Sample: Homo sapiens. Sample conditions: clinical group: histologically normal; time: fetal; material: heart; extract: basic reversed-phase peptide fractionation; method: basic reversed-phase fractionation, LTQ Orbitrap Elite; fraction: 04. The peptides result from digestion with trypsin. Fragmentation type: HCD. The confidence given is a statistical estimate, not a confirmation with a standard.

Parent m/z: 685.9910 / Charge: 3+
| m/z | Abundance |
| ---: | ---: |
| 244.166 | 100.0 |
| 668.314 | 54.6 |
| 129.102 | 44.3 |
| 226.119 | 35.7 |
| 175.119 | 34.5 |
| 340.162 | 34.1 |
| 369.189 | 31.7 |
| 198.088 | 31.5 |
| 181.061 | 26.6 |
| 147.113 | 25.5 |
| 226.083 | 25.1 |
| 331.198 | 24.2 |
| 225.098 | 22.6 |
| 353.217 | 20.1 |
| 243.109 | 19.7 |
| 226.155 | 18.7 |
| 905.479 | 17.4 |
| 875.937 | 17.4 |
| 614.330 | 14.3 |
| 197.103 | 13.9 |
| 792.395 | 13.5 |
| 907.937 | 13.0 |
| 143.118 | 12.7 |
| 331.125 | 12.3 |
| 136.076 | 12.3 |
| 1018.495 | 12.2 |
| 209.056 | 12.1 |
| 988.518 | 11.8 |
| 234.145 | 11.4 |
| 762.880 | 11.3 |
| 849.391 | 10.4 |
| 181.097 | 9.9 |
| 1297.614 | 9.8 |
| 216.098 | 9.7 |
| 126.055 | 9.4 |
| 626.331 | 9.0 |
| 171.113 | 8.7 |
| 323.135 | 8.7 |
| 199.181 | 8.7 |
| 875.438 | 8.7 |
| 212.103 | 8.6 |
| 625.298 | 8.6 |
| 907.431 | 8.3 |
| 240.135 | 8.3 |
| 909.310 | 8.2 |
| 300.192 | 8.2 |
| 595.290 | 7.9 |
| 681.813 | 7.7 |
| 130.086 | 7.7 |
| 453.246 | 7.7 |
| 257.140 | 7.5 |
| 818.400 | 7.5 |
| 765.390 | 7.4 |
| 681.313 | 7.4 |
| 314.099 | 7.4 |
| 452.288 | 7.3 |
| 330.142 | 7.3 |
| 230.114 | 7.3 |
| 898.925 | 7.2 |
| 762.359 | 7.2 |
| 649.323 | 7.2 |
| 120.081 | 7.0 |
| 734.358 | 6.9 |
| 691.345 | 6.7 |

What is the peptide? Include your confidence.
QNPQNIGDHM(+15.99)LTC(+57.02)SLSPK, probability 99%

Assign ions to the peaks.
y1-H2O = 129.102, y1-NH3 = 130.086, y1 = 147.113, b2-H2O = 225.098, b2-NH3 = 226.083, y2-H2O = 226.155, b2 = 243.109, y2 = 244.166, b3-NH3 = 323.135, y3 = 331.198, b3 = 340.162, y8(2+) = 453.246, y10(2+) = 595.290, int. PQNIGD = 625.298, y12(2+) = 681.313, y12(2+) 13C = 681.813, y6 = 691.345, b7-H2O = 734.358, y7 = 792.395, b8-H2O = 849.391, y16-CH4SO(2+) = 875.438, y16-CH4SO(2+) 13C = 875.937, y16-NH3(2+) = 898.925, y8 = 905.479, y16(2+) = 907.431, y16(2+) 13C = 907.937, y9-CH4SO = 988.518, y12-CH4SO = 1297.614

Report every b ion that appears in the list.
b2 and b3.

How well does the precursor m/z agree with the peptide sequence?
The error is -0.1 ppm relative to the theoretical m/z of 685.9911.

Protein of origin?
Zinc finger protein 638 (ZNF638, Q14966), residues 1065 to 1082.